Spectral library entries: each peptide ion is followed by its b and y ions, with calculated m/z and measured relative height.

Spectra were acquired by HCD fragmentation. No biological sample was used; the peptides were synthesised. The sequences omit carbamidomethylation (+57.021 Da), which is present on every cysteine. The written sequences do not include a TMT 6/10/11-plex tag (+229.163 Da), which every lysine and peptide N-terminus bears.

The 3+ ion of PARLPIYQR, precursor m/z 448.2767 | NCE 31
> 175.119;46 [y1]
> 233.624;2 [y3++]
> 277.684;85 [b3++]
> 303.178;5 [y2]
> 334.226;16 [b4++]
> 338.692;30 [y5++]
> 382.753;6 [b5++]
> 395.235;4 [y6++]
> 398.260;19 [b2]
> 439.295;45 [b6++]
> 466.241;43 [y3]
> 508.804;2 [y8++]
> 520.826;48 [b7++]
> 579.325;21 [y4]
> 584.856;51 [b8++]
> 676.378;100 [y5]
> 789.462;26 [y6]
> 877.582;4 [b6]
> 1040.645;4 [b7]

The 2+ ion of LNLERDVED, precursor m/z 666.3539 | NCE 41
> 134.045;18 [y1]
> 263.087;9 [y2]
> 343.254;47 [b1]
> 428.266;16 [b5++]
> 457.297;100 [b2]
> 485.780;87 [b6++]
> 570.381;94 [b3]
> 599.835;25 [b8++]
> 633.284;38 [y5]
> 699.424;84 [b4]
> 762.326;12 [y6]
> 989.453;37 [y8]

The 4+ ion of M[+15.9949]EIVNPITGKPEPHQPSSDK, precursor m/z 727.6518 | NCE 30
> 376.276;14 [y1]
> 381.713;18 [y5++]
> 562.799;32 [y8++]
> 578.335;9 [y3]
> 619.332;9 [b3]
> 665.367;5 [y4]
> 673.376;18 [b14+++]
> 675.846;5 [y10++]
> 716.063;55 [b15+++]
> 718.401;14 [b4]
> 762.419;100 [y5]
> 779.457;18 [b10++]
> 832.444;23 [b5]
> 882.986;5 [y12++]
> 890.478;9 [y6]
> 892.505;36 [b12++]
> 933.510;23 [y13++]
> 1009.561;18 [b14++]
> 1038.578;5 [y15++]
> 1073.590;5 [b15++]

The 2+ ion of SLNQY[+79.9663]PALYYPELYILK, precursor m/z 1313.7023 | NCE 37
> 317.202;51 [b1]
> 376.276;100 [y1]
> 430.286;40 [b2]
> 489.360;77 [y2]
> 544.329;64 [b3]
> 602.444;47 [y3]
> 672.388;94 [b4]
> 765.507;35 [y4]
> 878.591;23 [y5]
> 915.417;75 [b5]
> 1007.634;3 [y6]
> 1012.470;5 [b6]
> 1083.507;27 [b7]
> 1104.687;96 [y7]
> 1196.591;25 [b8]
> 1267.750;26 [y8]
> 1359.655;21 [b9]
> 1430.813;14 [y9]
> 1522.718;22 [b10]
> 1543.897;7 [y10]
> 1711.987;21 [y12]

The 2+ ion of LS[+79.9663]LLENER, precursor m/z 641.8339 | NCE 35
> 175.119;59 [y1]
> 304.162;6 [y2]
> 343.254;100 [b1]
> 418.204;29 [y3]
> 510.253;11 [b2]
> 547.247;15 [y4]
> 623.337;7 [b3]
> 660.331;14 [y5]
> 736.421;12 [b4]
> 773.415;29 [y6]
> 865.463;6 [b5]
> 1108.549;4 [b7]

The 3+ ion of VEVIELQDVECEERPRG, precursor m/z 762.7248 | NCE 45
> 232.140;3 [y2]
> 243.151;7 [y4++]
> 307.672;8 [y5++]
> 329.193;33 [y3]
> 329.239;26 [b1]
> 372.193;1 [y6++]
> 452.209;6 [y7++]
> 458.281;100 [b2]
> 485.294;6 [y4]
> 516.730;2 [y8++]
> 557.350;92 [b3]
> 566.264;9 [y9++]
> 614.337;4 [y5]
> 670.434;44 [b4]
> 744.349;1 [y12++]
> 799.476;43 [b5]
> 903.410;2 [y7]
> 912.560;4 [b6]
> 1032.453;1 [y8]
> 1131.521;1 [y9]
> 1155.646;2 [b8]

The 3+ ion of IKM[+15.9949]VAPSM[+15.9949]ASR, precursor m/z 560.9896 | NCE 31
> 175.119;27 [y1]
> 262.151;4 [y2]
> 332.658;4 [y6++]
> 333.188;3 [y3]
> 343.254;12 [b1]
> 350.760;15 [b2++]
> 424.277;14 [b3++]
> 473.812;36 [b4++]
> 509.330;100 [b5++]
> 601.373;8 [b7++]
> 664.308;32 [y6]
> 669.857;16 [y10++]
> 674.890;13 [b8++]
> 710.409;11 [b9++]
> 735.345;17 [y7]
> 753.925;13 [b10++]
> 834.414;5 [y8]
> 981.449;5 [y9]
> 1017.653;5 [b5]

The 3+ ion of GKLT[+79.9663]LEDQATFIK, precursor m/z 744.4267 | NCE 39
> 287.192;8 [b1]
> 322.728;8 [b2++]
> 376.276;100 [y1]
> 379.270;8 [b3++]
> 489.360;36 [y2]
> 590.841;5 [b6++]
> 636.428;27 [y3]
> 737.476;23 [y4]
> 808.513;13 [y5]
> 936.572;11 [y6]

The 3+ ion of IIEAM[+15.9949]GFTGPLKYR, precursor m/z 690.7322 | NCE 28
> 175.119;42 [y1]
> 338.182;10 [y2]
> 343.254;100 [b1]
> 348.224;5 [y3++]
> 453.292;30 [y5++]
> 456.338;31 [b2]
> 481.803;63 [y6++]
> 532.327;29 [y7++]
> 585.381;46 [b3]
> 634.372;29 [y9++]
> 656.418;27 [b4]
> 743.408;27 [y11++]
> 803.453;9 [b5]
> 807.929;19 [y12++]
> 860.475;16 [b6]
> 864.471;42 [y13++]
> 867.007;6 [b12++]
> 905.577;10 [y5]
> 948.539;15 [b13++]
> 962.598;10 [y6]
> 1007.543;5 [b7]
> 1063.646;11 [y7]
> 1108.591;4 [b8]

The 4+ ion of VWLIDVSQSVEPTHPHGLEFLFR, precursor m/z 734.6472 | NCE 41
> 175.119;16 [y1]
> 322.187;2 [y2]
> 329.239;35 [b1]
> 356.195;2 [y5++]
> 509.777;6 [y8++]
> 515.318;49 [b2]
> 558.303;5 [y9++]
> 582.340;13 [y4]
> 626.833;4 [y10++]
> 628.402;85 [b3]
> 677.357;2 [y11++]
> 711.382;5 [y5]
> 725.883;15 [y12++]
> 741.486;24 [b4]
> 824.466;4 [y6]
> 856.513;100 [b5]
> 881.488;22 [y7]
> 883.455;5 [y15++]
> 947.484;2 [y16++]
> 955.581;9 [b6]
> 991.000;2 [y17++]
> 1018.547;16 [y8]
> 1042.613;4 [b7]
> 1115.600;92 [y9]
> 1252.659;6 [y10]
> 1353.706;3 [y11]
> 1450.759;11 [y12]

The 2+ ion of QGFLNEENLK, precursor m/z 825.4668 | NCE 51
> 358.229;92 [b1]
> 376.276;32 [y1]
> 415.250;100 [b2]
> 489.360;9 [y2]
> 562.319;51 [b3]
> 603.403;4 [y3]
> 675.403;12 [b4]
> 789.446;15 [b5]
> 918.488;3 [b6]

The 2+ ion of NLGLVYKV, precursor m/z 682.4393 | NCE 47
> 344.213;100 [b1]
> 457.297;29 [b2]
> 475.344;23 [y2]
> 514.319;87 [b3]
> 627.403;62 [b4]
> 638.407;26 [y3]
> 726.471;23 [b5]
> 737.476;8 [y4]
> 850.560;2 [y5]
> 889.534;5 [b6]
> 907.581;4 [y6]

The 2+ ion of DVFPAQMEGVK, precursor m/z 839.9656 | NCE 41
> 345.197;100 [b1]
> 376.276;30 [y1]
> 444.266;45 [b2]
> 475.344;6 [y2]
> 532.366;20 [y3]
> 591.334;32 [b3]
> 661.408;9 [y4]
> 688.387;5 [b4]
> 759.424;7 [b5]
> 792.449;9 [y5]
> 887.482;8 [b6]
> 920.507;4 [y6]
> 991.544;3 [y7]
> 1018.523;1 [b7]
> 1088.597;9 [y8]
> 1147.566;2 [b8]
> 1204.587;2 [b9]
> 1235.666;2 [y9]